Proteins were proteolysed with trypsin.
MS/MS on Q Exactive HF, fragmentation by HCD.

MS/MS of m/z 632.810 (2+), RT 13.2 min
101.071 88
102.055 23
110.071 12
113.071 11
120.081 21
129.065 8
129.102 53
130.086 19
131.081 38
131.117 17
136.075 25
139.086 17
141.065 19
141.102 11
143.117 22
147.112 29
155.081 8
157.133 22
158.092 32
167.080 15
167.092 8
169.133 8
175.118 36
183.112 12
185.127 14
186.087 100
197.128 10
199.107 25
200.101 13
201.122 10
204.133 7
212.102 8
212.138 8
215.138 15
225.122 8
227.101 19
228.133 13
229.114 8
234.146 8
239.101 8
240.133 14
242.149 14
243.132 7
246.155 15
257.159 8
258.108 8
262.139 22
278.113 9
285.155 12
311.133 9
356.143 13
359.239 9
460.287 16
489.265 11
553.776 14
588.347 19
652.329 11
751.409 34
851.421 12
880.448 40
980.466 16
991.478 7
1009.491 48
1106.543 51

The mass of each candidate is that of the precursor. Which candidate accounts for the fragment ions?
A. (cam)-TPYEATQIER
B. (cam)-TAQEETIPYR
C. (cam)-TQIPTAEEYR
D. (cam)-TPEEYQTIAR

D; (cam)-TPEEYQTIAR. Ion matches (b and y): 4 for A, 3 for B, 3 for C and 10 for D.

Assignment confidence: 0.85
Assignments: {"y1": 175.118, "y2": 246.155, "y3": 359.239, "y4": 460.287, "y5": 588.347, "y6": 751.409, "y7": 880.448, "y8": 1009.491, "y9": 1106.543, "y9^2+": 553.776, "y1-NH3": 158.092, "y8-H2O": 991.478, "a1": 131.081, "a2": 228.133, "int. PEE": 356.143, "immonium Q": 101.071, "immonium E": 102.055, "immonium Y": 136.075}